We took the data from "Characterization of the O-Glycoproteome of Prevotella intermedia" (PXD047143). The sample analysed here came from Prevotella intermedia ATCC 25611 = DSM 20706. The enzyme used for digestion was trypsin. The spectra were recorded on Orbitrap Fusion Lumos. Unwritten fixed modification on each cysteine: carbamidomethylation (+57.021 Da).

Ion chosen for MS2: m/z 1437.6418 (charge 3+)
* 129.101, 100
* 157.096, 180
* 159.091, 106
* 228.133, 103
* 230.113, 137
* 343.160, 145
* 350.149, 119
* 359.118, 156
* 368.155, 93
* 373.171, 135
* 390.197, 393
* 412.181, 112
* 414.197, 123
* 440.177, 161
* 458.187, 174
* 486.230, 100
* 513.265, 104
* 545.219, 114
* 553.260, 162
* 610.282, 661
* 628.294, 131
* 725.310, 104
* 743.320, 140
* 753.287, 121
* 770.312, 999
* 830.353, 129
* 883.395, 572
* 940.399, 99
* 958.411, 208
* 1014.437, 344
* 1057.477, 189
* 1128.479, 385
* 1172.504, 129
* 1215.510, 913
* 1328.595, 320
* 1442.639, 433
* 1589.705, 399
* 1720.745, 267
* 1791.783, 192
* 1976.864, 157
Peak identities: 390.197 -> y3+ +NEK, 553.260 -> y4+ +Y, 610.282 -> y5+ +G, 770.312 -> y6+ +C, 883.395 -> y7+ +L, 1014.437 -> y8+ +M, 1128.479 -> y9+ +N, 1215.510 -> y10+ +S, 1328.595 -> y11+ +L, 1442.639 -> y12+ +N, 1589.705 -> y13+ +F, 1720.745 -> y14+ +M, 1791.783 -> y15+ +A, 1976.864 -> y17+ +GQ, 157.096 -> b2+ +VG, 228.133 -> b3+ +A, 343.160 -> b4+ +N[+0.9840], 458.187 -> b5+ +D, 545.219 -> b6+ +S, 743.320 -> b8+ +PT, 830.353 -> b9+ +S, 958.411 -> b10+ +Q, 1057.477 -> b11+ +V, 1172.504 -> b12+ +D, 373.171 -> y3-NH3+, 753.287 -> y6-NH3+, 440.177 -> b5-H2O+, 725.310 -> b8-H2O+, 940.399 -> b10-H2O+, 129.101 -> a2+, 230.113 -> int TQ, 350.149 -> int YW, 359.118 -> int GAN[+0.9840]D, 414.197 -> int PTSQ, 513.265 -> int PTSQV, 628.294 -> int PTSQVD, 159.091 -> imm(W)
Assignment: VGAN[+0.9840]DSPTSQVDNDNKYWITQGQAMFNLSNMLCGYNEK (very high, 98%)
Formula: C183H276N50O65S3; Calculated monoisotopic mass: 4309.8991 Da; Protein: Cell envelope biogenesis protein OmpA (CLI71_03595, A0A2A6EGI4); Taxon: Prevotella intermedia; Observed mass: 4309.904 Da; Order taken from the database: V1-G2, P7-T8, N13-Q21, G22-Q23, N36-K38